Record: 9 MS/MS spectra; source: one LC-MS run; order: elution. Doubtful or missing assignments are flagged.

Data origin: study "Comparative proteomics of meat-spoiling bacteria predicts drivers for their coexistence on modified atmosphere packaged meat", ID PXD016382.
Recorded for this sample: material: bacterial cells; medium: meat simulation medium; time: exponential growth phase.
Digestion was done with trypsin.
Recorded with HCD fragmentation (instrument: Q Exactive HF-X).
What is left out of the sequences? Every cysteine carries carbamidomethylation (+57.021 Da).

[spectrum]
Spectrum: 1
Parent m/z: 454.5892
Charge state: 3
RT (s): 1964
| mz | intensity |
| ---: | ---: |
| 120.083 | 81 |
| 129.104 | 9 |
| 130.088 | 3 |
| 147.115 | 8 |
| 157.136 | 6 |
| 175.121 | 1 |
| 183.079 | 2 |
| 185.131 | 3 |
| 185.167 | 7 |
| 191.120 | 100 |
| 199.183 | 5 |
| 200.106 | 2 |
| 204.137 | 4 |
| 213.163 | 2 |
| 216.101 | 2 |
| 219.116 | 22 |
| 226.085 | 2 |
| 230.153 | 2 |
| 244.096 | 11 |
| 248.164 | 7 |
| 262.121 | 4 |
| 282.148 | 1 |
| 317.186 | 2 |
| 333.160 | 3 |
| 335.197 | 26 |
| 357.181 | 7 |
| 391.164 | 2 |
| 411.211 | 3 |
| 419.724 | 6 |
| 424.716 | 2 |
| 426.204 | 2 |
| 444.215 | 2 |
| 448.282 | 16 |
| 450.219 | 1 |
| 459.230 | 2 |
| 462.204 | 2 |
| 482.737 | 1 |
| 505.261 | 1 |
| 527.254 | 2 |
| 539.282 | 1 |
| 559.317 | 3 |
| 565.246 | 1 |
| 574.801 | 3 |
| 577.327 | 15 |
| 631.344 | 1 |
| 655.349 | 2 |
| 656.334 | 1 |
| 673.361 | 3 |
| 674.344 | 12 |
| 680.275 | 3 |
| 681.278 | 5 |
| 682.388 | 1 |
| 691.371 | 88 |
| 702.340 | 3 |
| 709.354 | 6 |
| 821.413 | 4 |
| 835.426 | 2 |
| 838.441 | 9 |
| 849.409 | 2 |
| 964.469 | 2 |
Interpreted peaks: 147.12 y1 +K | 204.14 y2 +G | 835.43 y8 | 964.47 y9 +E | 482.74 y9++ | 539.28 y10++ +I | 574.80 y11++ +A | 631.34 y12++ +L | 213.16 b2 +VL | 129.10 y1-H2O | 130.09 y1-NH3 | 185.17 a2
Call: VLAIETDKTADGK as its M+1 isotope
How sure: 90%
Matched intensity: 8%

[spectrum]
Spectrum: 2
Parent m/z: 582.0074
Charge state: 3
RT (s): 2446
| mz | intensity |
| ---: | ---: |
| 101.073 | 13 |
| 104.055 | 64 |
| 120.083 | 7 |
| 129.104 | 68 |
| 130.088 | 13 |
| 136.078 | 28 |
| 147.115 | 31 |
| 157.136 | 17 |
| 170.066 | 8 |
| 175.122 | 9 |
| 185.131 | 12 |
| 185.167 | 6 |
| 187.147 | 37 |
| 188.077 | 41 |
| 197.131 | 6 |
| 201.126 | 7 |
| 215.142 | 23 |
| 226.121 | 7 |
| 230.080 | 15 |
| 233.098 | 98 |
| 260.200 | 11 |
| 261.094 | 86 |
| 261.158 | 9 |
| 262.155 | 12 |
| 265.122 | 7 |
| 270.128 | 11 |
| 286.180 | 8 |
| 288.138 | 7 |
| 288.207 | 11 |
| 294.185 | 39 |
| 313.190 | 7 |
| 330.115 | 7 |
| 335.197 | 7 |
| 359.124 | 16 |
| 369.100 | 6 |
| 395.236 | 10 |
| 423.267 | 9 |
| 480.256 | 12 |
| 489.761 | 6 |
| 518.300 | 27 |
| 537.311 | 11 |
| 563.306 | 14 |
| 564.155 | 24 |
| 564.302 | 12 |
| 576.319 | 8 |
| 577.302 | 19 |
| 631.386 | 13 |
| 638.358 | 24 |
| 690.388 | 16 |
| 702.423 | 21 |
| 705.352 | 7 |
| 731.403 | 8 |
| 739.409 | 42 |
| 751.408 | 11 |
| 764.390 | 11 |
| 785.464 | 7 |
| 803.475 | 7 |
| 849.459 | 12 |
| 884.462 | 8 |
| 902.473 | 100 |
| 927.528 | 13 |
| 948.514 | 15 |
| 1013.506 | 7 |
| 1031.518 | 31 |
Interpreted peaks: 147.12 y1 +K | 261.16 y2 +N | 731.40 y6 | 927.53 y8 +PV | 751.41 y13++ | 129.10 y1-H2O | 130.09 y1-NH3 | 104.06 imm(M)
Call: KIALM(+15.99)DKPVIDEINK as its M+1 isotope
How sure: 60%
Runners-up: another sequence or form [40%]

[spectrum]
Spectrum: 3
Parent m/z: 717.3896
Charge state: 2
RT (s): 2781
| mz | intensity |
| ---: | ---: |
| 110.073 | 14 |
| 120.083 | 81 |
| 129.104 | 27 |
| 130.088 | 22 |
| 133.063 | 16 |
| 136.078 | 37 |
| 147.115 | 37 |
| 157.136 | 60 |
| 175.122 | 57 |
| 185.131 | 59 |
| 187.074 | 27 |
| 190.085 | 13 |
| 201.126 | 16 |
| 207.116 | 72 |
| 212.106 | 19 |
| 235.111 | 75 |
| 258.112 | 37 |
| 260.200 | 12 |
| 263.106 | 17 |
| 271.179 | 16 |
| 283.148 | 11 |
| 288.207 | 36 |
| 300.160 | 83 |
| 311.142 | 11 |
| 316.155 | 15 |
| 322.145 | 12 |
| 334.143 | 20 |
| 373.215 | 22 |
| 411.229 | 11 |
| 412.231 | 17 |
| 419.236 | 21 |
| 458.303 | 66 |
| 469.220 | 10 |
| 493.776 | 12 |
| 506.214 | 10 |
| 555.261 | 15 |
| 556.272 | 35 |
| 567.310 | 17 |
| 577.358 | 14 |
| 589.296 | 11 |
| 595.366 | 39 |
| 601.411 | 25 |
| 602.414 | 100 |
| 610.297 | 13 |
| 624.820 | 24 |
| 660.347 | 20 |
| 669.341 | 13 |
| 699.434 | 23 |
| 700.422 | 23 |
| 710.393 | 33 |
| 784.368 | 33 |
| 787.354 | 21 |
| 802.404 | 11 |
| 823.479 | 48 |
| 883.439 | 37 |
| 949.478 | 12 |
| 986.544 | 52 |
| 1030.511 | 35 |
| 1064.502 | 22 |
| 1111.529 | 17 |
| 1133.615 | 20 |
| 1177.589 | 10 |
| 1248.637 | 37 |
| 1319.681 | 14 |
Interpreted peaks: 147.12 y1 +K | 260.20 y2 +I | 458.30 y4 +PT | 595.37 y5 +H | 710.39 y6 +D | 823.48 y7 +L | 986.54 y8 +Y | 493.78 y8++ | 1133.62 y9 +F | 567.31 y9++ | 1248.64 y10 +D | 624.82 y10++ | 1319.68 y11 +A | 660.35 y11++ | 185.13 b2 +IA | 300.16 b3 +D | 610.30 b5 +FY | 129.10 y1-H2O | 130.09 y1-NH3 | 577.36 y5-H2O | 157.14 a2 | 187.07 internal-AD | 235.11 internal-DF-CO | 263.11 internal-DF | 283.15 internal-FY-CO | 311.14 internal-FY | 334.14 internal-ADF | 110.07 imm(H) | 120.08 imm(F) | 136.08 imm(Y)
Call: IADFYLDHPTIK as its M+1 isotope
How sure: 99%
Matched intensity: 54%

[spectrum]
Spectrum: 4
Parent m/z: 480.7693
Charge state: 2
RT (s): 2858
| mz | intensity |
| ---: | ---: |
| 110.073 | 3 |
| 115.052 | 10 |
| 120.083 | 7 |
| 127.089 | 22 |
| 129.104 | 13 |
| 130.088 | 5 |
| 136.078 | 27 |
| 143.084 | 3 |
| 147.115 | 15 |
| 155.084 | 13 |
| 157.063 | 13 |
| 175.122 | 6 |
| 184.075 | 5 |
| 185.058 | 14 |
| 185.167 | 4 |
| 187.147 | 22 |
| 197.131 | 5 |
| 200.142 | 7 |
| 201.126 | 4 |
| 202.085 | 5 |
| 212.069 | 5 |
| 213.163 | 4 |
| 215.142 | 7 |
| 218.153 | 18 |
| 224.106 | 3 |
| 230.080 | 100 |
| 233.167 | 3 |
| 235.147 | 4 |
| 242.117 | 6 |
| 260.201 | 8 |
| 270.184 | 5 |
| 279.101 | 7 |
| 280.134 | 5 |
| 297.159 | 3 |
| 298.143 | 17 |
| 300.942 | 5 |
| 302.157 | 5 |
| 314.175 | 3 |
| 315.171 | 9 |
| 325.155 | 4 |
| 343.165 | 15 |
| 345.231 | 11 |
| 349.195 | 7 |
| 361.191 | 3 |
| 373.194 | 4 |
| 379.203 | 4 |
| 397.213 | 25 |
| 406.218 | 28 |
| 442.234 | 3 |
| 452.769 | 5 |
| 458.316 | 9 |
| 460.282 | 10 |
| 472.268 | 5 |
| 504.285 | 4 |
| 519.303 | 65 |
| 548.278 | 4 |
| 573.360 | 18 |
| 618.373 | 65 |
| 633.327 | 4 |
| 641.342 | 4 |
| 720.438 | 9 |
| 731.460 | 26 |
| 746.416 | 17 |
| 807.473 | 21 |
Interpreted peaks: 147.12 y1 +K | 218.15 y2 +A | 349.20 y3 +M | 406.22 y4 +G | 519.30 y5 +L | 618.37 y6 +V | 731.46 y7 +I | 230.08 b2 +N(+0.98)N | 343.17 b3 +I | 442.23 b4 +V | 129.10 y1-H2O | 130.09 y1-NH3 | 200.14 y2-H2O | 201.13 y2-NH3 | 212.07 b2-H2O | 325.16 b3-H2O | 202.09 a2 | 315.17 a3 | 185.17 internal-IV-CO | 213.16 internal-IV | 270.18 internal-VLG | 302.16 internal-LGM | 373.19 internal-LGMA
Call: N(+0.98)NIVLGMAK
How sure: 60%
Runners-up: NN(+0.98)IVLGMAK [40%]
Too few site-determining ions to place the modification firmly.

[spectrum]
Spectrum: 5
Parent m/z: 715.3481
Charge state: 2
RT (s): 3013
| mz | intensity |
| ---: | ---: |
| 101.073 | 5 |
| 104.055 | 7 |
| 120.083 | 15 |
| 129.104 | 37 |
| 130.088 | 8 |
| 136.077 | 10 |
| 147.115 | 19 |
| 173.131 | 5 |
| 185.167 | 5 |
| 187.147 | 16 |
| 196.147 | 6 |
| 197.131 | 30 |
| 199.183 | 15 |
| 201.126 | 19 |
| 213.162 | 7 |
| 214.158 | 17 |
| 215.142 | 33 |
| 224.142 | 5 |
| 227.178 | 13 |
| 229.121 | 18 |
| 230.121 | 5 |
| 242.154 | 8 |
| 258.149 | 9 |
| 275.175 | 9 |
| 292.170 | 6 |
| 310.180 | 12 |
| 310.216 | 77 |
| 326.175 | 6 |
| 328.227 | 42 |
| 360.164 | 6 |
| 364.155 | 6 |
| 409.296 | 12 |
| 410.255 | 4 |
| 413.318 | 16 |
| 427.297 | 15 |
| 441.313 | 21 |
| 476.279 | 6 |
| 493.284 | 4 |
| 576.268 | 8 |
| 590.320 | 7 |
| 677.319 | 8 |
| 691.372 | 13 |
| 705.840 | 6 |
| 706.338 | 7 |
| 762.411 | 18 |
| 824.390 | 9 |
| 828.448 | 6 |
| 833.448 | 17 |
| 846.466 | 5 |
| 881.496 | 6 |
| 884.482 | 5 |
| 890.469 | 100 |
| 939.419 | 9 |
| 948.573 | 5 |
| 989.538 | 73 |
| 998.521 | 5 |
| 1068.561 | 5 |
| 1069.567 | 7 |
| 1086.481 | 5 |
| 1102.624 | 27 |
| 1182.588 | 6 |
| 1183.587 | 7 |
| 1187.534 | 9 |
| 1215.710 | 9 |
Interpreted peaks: 147.12 y1 +K | 275.18 y2 +Q | 576.27 y5 +GED | 677.32 y6 +T | 824.39 y7 +F | 939.42 y8 +D | 1086.48 y9 +F | 1187.53 y10 +T | 242.15 b2 +QL | 129.10 y1-H2O | 130.09 y1-NH3 | 258.15 y2-NH3 | 224.14 b2-H2O | 326.18 b3-NH3 | 101.07 a1 | 214.16 a2 | 705.84 precursor-H2O++ | 706.34 precursor-NH3++ | 120.08 imm(F)
Call: QLTFDFTGEDQK as its M+1 isotope
How sure: 99%
Matched intensity: 21%

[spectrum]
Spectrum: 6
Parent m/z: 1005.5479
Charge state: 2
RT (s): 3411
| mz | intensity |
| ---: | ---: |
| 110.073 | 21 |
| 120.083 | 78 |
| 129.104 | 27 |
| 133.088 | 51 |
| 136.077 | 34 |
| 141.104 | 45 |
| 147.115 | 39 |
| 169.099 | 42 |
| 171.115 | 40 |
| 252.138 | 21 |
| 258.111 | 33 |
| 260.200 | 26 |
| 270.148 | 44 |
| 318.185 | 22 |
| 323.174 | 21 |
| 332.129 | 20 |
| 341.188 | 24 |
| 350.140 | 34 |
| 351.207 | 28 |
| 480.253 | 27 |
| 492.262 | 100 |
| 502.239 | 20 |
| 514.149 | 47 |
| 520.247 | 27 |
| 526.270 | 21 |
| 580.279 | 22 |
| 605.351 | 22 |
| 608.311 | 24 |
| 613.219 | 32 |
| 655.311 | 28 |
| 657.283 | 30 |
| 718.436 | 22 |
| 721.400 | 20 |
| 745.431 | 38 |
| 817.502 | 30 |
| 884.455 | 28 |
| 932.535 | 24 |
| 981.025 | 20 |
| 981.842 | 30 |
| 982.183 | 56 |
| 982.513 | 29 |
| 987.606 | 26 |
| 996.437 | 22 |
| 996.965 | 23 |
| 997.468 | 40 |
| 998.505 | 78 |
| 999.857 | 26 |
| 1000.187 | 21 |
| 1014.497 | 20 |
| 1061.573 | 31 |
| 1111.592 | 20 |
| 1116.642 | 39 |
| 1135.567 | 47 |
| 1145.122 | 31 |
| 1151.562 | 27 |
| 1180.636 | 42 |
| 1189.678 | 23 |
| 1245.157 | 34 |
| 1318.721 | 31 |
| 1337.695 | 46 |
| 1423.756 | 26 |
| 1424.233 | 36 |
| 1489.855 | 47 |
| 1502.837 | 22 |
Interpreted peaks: 147.12 y1 +K | 260.20 y2 +L | 987.61 y9 | 1116.64 y10 +E | 1489.86 y13 +PYL | 745.43 y13++ | 171.12 b2 +VA | 318.19 b3 +F | 520.25 b5 +SD | 129.10 y1-H2O | 502.24 b5-H2O | 120.08 imm(F) | 136.08 imm(Y)
Call: VAFSDPYLENSQSIVVLK as its M+1 isotope
How sure: 90%
Matched intensity: 22%

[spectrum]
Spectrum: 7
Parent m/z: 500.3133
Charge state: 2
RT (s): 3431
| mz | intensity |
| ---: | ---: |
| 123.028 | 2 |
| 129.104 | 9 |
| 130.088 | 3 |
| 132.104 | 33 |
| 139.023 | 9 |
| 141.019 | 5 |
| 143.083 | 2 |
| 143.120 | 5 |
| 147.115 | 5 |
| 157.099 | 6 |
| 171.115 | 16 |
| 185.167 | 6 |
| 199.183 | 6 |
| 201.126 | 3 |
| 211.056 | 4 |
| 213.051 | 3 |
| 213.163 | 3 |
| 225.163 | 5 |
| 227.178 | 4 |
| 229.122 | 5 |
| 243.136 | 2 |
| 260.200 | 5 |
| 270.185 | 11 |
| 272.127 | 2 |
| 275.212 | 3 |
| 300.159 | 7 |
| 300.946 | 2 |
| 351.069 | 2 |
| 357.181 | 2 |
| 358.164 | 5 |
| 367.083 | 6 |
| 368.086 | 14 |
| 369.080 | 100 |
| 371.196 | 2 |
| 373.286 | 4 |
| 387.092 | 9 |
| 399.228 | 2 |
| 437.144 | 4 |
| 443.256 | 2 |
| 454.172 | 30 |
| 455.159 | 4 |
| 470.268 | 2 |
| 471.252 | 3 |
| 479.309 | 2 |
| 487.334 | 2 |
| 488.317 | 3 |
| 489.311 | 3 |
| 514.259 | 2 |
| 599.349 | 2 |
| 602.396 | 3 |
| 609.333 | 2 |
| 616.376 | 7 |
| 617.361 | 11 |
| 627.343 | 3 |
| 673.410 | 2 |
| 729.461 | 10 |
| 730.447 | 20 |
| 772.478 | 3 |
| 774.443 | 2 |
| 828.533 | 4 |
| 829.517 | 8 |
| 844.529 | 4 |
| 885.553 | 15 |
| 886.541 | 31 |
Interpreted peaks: 147.12 y1 +K | 260.20 y2 +L | 373.29 y3 +L | 488.32 y4 +N(+0.98) | 617.36 y5 +E | 730.45 y6 +I | 829.52 y7 +V | 886.54 y8 +G | 171.12 b2 +IG | 270.19 b3 +V | 627.34 b6 +IEN(+0.98) | 129.10 y1-H2O | 130.09 y1-NH3 | 599.35 y5-H2O | 609.33 b6-H2O | 143.12 a2 | 358.16 internal-IEN(+0.98) | 399.23 internal-GVIE | 471.25 internal-IEN(+0.98)L
Call: IGVIEN(+0.98)LLK
How sure: 98%
Matched intensity: 30%

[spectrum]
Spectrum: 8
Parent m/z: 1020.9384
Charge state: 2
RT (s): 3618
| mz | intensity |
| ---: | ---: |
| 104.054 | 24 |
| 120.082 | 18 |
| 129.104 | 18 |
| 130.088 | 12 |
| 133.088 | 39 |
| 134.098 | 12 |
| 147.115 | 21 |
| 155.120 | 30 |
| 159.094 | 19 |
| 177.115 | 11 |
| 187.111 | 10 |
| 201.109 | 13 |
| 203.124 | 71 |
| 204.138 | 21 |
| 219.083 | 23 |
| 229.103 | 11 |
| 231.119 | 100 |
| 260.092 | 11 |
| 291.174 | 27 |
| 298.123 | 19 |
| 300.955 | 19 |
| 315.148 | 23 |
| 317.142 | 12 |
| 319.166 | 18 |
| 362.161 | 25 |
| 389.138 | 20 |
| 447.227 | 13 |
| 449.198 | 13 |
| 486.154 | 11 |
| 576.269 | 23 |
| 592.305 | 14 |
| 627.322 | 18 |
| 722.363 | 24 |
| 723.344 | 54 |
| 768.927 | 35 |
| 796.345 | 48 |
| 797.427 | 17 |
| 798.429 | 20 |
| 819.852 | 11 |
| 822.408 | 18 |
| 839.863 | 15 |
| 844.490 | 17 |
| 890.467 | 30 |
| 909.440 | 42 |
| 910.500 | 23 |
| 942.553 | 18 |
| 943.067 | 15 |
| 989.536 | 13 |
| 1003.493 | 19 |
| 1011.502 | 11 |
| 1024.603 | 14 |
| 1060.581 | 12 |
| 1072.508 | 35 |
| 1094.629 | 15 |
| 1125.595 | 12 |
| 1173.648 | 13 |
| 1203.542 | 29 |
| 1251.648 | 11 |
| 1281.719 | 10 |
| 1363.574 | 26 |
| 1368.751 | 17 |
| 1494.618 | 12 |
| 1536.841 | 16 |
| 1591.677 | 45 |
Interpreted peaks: 147.12 y1 +K | 204.14 y2 +G | 319.17 y3 +D | 447.23 y4 +Q | 576.27 y5 +E | 723.34 y6 +F | 822.41 y7 +V | 909.44 y8 +S | 1072.51 y9 +Y | 1203.54 y10 +M | 1363.57 y11 +C | 1494.62 y12 +M | 1591.68 y13 +P | 796.35 y13++ | 839.86 y14++ +S | 231.12 b2 +VM | 362.16 b3 +M | 449.20 b4 +S | 129.10 y1-H2O | 130.09 y1-NH3 | 187.11 y2-NH3 | 203.12 a2 | 201.11 internal-PM-CO | 219.08 internal-MS | 229.10 internal-PM | 389.14 internal-PMC | 104.05 imm(M) | 120.08 imm(F)
Call: VMMSPMCMYSVFEQDGK as its M+1 isotope
How sure: 99%
Matched intensity: 55%

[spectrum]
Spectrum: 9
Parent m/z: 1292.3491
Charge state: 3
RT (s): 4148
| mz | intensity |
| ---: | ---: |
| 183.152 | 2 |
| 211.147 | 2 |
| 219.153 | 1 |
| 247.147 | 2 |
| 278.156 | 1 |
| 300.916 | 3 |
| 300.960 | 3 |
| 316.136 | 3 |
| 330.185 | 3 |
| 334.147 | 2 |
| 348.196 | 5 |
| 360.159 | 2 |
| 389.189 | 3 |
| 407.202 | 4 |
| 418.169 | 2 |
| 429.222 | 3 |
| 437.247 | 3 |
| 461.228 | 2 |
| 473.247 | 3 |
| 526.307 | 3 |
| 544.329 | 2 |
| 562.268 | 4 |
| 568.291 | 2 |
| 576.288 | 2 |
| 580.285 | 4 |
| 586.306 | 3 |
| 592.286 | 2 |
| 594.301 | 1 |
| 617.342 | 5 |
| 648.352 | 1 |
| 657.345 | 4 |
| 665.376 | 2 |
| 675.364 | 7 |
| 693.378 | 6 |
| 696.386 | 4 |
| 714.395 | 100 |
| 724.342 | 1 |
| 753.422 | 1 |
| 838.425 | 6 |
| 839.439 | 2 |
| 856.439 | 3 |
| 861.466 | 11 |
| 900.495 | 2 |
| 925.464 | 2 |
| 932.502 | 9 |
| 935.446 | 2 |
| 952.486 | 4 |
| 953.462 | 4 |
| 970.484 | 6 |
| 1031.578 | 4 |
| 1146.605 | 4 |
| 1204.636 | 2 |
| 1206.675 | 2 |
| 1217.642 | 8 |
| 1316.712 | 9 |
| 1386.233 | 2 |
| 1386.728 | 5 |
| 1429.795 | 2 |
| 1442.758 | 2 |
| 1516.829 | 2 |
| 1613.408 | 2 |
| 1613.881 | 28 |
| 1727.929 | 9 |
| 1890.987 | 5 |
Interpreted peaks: 1206.68 y22++ | 1386.23 y25++ +N(+0.98)DE | 1442.76 y26++ +I | 360.16 b3 +DFP | 473.25 b4 +I | 861.47 b7 +LFQ | 1386.73 y25++ 13C
Call: DFPILFQEIN(+0.98)DEPLVYLDNAATSQKPQQVLDALK as its M+1 isotope
How sure: 40%
Runners-up: DFPILFQEINDEPLVYLDN(+0.98)AATSQKPQQVLDALK as its M+1 isotope [10%]; another sequence or form [50%]